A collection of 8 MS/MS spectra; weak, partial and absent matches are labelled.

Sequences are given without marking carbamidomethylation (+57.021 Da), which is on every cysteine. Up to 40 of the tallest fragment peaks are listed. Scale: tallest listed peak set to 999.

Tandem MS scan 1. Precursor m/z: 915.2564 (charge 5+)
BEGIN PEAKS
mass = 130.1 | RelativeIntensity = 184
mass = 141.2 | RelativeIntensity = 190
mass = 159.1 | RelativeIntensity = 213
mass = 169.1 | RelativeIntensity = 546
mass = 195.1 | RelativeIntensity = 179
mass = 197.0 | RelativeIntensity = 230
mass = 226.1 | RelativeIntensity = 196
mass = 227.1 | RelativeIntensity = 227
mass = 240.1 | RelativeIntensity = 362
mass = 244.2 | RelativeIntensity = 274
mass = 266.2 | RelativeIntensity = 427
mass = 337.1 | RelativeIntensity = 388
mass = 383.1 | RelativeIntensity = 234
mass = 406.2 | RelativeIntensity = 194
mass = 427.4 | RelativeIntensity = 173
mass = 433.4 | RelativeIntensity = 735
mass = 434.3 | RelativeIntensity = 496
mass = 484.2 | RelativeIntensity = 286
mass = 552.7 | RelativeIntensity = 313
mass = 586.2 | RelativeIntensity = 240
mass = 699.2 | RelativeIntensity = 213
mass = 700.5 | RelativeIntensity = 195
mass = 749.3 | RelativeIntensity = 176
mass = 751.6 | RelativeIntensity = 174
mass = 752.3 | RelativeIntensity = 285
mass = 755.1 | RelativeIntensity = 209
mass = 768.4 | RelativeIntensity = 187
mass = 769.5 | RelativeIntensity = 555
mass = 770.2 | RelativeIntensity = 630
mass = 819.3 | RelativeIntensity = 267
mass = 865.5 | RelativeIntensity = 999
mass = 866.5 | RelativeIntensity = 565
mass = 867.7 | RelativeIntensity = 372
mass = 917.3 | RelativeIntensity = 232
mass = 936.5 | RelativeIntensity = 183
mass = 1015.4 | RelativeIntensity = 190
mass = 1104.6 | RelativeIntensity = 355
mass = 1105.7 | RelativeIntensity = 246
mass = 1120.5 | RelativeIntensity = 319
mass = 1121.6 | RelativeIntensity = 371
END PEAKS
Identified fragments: no assignments
ID: no peptide assigned

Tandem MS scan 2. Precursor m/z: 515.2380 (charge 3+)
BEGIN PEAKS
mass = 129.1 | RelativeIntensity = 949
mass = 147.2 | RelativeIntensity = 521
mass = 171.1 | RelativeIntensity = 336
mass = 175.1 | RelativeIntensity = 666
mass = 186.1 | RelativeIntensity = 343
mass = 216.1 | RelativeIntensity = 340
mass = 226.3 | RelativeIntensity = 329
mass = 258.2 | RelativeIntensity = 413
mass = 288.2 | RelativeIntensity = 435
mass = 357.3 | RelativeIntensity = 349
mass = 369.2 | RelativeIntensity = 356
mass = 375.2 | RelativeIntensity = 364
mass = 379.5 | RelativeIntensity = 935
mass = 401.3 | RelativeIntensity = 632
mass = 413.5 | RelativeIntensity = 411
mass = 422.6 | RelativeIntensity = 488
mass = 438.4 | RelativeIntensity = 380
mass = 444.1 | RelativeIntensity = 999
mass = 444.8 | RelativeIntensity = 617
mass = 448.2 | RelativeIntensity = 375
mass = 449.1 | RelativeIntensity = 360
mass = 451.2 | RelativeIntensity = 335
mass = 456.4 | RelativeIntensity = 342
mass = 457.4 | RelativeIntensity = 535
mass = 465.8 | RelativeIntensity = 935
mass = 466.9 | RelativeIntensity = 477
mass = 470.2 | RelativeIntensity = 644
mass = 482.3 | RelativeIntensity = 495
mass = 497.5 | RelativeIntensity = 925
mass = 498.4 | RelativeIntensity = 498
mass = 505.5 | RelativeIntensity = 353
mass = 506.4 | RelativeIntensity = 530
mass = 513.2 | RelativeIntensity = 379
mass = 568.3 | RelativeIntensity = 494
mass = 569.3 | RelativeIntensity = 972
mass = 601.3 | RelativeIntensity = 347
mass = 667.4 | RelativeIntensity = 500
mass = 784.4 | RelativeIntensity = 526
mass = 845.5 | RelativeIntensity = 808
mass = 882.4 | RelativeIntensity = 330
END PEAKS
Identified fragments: no assignments
ID: unidentified

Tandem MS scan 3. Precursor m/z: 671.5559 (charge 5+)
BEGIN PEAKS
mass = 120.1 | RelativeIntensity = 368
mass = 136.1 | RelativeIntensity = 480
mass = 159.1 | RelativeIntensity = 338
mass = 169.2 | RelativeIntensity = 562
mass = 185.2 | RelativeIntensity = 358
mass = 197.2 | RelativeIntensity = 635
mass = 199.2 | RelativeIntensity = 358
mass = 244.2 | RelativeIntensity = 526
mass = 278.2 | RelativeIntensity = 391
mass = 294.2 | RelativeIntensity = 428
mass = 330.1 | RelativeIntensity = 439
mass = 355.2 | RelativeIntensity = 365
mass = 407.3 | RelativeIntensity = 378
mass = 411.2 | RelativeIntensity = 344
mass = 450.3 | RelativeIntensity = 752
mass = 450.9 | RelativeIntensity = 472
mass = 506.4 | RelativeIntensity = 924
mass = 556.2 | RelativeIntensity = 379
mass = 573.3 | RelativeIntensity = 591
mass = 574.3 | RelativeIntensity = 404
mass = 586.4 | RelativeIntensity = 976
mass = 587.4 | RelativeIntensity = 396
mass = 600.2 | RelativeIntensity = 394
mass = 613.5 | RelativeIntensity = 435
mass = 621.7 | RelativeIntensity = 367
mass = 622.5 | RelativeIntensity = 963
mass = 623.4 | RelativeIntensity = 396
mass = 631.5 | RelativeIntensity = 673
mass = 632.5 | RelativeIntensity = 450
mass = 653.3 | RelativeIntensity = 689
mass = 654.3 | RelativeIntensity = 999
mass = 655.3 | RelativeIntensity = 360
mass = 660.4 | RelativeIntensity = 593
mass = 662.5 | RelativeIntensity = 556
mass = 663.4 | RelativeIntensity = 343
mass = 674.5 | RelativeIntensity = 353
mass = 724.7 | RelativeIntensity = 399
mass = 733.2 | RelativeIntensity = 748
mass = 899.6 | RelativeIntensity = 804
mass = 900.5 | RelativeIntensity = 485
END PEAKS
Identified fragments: no assignments
ID: not identified

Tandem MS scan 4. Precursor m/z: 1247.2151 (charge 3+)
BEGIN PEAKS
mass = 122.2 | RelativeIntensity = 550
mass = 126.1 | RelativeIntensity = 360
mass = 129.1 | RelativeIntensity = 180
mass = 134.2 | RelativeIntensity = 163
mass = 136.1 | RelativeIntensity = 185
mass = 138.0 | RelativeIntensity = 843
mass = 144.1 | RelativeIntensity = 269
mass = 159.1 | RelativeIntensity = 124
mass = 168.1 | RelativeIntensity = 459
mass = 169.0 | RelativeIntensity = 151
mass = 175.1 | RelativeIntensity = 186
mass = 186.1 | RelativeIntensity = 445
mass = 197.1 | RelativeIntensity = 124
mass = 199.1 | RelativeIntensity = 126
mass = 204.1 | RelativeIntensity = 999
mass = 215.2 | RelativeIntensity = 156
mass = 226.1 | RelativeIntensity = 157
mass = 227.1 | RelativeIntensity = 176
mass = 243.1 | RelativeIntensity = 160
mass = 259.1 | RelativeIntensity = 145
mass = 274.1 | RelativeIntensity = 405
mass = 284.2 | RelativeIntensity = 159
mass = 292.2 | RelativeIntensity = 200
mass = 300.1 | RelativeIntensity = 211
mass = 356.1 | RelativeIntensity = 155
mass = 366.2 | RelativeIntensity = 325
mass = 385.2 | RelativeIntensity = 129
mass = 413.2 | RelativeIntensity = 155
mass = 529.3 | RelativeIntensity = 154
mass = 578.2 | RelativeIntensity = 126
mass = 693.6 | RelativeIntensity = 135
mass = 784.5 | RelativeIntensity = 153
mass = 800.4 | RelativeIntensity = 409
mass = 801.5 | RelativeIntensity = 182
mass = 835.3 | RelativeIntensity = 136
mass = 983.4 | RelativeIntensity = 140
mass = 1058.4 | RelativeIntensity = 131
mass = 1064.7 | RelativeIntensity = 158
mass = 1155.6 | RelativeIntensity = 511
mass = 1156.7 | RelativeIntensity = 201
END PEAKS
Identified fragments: no assignments
ID: not identified

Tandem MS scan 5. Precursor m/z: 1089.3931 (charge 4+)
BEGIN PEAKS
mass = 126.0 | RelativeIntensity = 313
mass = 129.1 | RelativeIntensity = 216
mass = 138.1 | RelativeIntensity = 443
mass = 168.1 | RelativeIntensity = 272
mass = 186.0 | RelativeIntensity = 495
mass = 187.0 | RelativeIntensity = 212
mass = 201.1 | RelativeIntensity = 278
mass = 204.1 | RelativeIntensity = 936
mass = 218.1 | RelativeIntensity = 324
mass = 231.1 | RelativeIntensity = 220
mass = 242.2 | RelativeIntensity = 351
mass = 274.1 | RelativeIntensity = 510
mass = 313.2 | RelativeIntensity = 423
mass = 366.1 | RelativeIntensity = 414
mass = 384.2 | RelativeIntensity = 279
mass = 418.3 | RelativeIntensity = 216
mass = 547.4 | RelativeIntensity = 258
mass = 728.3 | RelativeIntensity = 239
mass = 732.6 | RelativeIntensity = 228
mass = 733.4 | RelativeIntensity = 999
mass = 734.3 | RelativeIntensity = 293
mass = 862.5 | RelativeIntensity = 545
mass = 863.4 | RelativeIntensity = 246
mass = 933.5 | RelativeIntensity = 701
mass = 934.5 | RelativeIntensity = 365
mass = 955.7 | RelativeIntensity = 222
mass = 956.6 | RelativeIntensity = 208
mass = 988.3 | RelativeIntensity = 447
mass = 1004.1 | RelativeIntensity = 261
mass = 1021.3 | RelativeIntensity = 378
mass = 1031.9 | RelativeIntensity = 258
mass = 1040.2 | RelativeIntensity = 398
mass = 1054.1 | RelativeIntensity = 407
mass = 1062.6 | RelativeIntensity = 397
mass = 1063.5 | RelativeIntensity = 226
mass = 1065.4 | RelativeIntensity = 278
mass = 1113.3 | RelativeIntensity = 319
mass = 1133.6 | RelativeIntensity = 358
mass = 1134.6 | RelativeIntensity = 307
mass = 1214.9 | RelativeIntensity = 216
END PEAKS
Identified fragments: no assignments
ID: no confident match

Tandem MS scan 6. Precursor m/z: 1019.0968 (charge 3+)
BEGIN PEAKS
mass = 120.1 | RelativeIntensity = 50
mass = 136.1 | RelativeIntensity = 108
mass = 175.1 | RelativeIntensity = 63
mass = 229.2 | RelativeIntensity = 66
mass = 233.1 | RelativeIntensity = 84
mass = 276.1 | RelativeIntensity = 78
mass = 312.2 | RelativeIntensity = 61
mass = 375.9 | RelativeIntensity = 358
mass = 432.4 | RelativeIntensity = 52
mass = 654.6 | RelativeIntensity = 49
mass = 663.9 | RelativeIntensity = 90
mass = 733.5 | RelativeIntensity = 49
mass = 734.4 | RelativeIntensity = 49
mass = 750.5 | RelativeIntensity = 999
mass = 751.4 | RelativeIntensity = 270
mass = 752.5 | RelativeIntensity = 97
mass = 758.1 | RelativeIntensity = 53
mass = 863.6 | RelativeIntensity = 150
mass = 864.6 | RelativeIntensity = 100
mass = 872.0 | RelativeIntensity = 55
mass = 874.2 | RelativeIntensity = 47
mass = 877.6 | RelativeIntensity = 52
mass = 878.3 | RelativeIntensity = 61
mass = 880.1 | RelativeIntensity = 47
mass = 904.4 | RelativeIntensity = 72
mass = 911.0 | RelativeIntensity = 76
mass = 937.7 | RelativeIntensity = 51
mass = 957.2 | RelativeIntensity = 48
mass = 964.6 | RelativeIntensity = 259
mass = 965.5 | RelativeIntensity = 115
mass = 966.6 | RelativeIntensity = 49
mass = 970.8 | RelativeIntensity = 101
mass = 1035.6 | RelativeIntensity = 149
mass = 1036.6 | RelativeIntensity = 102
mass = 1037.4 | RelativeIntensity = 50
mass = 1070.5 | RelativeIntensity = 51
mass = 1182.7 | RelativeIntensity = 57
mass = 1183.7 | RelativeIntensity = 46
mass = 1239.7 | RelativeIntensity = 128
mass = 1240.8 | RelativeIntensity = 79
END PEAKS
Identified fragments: 750.5: y6; 375.9: y6 2+; 964.6: y8; 863.6: y7; 1035.6: y9; 1239.7: y11; 965.5: y8 13C; 136.1: imm(Y); 1036.6: y9 13C; 864.6: y7 13C; 663.9: y17 3+; 1240.8: y11 13C; 229.2: b2; 175.1: y1; 312.2: y2; 1182.7: y10; 432.4: y7 2+; 120.1: imm(F); 733.5: y6-NH3; 880.1: y15 2+; 1183.7: y10 13C
ID: LDPYDS[Phospho]S[Phospho]EDDKEYVGFATLPNQVHR [fair, 80%] or LDPY[Phospho]DS[Phospho]SEDDKEYVGFATLPNQVHR [speculative, 10%] or LDPY[Phospho]DSS[Phospho]EDDKEYVGFATLPNQVHR [speculative, 10%]
The fragments leave the site open.

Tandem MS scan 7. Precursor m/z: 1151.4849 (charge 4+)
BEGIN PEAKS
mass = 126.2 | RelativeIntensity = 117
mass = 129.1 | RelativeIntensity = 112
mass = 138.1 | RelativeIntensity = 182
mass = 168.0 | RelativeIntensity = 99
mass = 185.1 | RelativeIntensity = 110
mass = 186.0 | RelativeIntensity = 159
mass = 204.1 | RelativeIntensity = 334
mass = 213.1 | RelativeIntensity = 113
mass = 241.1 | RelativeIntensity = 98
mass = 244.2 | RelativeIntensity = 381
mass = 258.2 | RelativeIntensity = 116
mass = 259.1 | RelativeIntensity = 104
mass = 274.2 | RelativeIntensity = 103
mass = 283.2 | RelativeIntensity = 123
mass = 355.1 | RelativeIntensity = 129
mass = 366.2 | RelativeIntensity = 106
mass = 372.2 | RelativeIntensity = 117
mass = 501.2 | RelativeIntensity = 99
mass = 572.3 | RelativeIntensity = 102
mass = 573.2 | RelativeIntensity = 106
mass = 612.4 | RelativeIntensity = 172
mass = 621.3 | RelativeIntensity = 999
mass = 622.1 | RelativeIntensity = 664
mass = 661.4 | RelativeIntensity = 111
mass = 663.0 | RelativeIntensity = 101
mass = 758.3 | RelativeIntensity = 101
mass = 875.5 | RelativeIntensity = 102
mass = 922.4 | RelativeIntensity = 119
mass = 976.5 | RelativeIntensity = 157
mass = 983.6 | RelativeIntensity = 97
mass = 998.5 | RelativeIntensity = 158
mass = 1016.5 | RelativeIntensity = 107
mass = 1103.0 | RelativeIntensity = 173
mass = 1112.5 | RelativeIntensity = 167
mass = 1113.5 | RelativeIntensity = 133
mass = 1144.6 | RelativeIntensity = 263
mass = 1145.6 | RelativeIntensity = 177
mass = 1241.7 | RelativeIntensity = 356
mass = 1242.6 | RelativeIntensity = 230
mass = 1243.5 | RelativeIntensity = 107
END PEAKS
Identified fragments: no assignments
ID: unidentified

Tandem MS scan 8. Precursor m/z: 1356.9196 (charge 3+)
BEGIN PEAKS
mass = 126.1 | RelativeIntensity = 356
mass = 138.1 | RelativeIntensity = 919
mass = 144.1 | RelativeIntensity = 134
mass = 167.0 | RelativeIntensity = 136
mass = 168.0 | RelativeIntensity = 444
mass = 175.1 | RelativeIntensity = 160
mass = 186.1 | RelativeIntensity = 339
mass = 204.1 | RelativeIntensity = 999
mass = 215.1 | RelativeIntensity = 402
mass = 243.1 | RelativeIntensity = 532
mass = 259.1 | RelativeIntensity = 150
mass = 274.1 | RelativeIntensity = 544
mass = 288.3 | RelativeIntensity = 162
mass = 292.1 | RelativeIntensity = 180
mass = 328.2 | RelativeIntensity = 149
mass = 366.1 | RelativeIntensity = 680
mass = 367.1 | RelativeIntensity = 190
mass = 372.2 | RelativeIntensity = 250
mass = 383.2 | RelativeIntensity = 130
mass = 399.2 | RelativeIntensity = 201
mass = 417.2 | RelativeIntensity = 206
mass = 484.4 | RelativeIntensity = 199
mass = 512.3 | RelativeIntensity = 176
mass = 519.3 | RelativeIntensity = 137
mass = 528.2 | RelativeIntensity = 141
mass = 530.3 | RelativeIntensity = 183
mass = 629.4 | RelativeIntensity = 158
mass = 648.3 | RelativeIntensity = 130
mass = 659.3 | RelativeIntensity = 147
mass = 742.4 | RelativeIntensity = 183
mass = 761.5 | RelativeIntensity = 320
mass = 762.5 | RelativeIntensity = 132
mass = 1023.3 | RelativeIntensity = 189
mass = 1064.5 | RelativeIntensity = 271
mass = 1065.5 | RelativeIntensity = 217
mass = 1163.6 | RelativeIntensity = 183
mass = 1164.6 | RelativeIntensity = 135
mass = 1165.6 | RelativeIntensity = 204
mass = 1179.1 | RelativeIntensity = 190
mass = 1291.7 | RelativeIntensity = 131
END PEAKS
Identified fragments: no assignments
ID: none found

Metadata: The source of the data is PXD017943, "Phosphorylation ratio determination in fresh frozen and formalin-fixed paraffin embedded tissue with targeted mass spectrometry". Organism of origin: Homo sapiens. These spectra were measured on Orbitrap Fusion Lumos. Fragment masses are of low resolution, good to about 0.5 m/z.